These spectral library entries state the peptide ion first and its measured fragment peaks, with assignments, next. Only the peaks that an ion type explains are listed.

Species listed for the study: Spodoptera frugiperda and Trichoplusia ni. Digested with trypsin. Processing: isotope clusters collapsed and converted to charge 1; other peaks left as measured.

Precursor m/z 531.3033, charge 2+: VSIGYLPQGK
* 129.102 (13) "y1-H2O"
* 130.087 (6) "y1-NH3"
* 136.076 (39) "Y immonium"
* 143.118 (4) "IG-CO internal"
* 147.113 (9) "y1"
* 159.113 (19) "a2"
* 169.097 (5) "b2-H2O"
* 171.113 (5) "IG internal"
* 173.129 (22) "SI-CO internal"
* 183.113 (4) "SI-H2O internal"
* 187.108 (19) "b2"
* 201.123 (6) "SI internal"
* 204.135 (12) "y2"
* 221.092 (4) "GY internal"
* 226.119 (25) "PQ internal"
* 258.145 (6) "SIG internal"
* 282.182 (4) "b3-H2O"
* 283.140 (6) "PQG internal"
* 315.165 (5) "y3-NH3"
* 332.194 (4) "y3"
* 334.175 (10) "IGY internal"
* 411.236 (8) "y4-H2O"
* 412.222 (5) "y4-NH3"
* 429.246 (100) "y4"
* 542.330 (14) "y5"
* 762.415 (31) "y7"
* 875.498 (6) "y8"
* 962.529 (6) "y9"
ID confidence: 99%